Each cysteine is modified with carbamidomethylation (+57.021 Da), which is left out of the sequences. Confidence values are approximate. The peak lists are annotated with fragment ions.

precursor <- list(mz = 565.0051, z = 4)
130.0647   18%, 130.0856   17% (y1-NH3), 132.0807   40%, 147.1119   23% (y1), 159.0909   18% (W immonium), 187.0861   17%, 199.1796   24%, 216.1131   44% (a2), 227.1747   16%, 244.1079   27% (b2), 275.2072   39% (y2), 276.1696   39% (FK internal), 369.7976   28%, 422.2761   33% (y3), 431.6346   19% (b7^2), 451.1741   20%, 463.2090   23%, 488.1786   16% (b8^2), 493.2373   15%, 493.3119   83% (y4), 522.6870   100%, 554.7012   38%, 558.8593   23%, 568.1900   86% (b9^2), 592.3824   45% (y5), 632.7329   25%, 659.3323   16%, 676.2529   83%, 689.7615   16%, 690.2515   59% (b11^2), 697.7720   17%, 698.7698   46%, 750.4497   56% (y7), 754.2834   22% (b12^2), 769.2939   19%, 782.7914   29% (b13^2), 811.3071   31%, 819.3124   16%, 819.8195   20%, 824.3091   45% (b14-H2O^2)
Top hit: GWGPHCEICPFQGTVAFKK with a calcium ion in place of two protons (+37.947 Da) (unlocalised) (90%)
Precursor neutral mass: 2255.991 Da

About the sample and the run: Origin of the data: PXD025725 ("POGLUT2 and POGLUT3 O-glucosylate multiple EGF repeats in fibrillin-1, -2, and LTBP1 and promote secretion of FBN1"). Organism: Homo sapiens. Sample details: strain: HEK293T; material: recombinant protein purified from conditioned medium; genotype: POGLUT2 and POGLUT3 double knockout; protein: FBN1 C-terminal fragment. The proteins were cleaved with trypsin. Mass spectrometer Q Exactive, fragmentation HCD.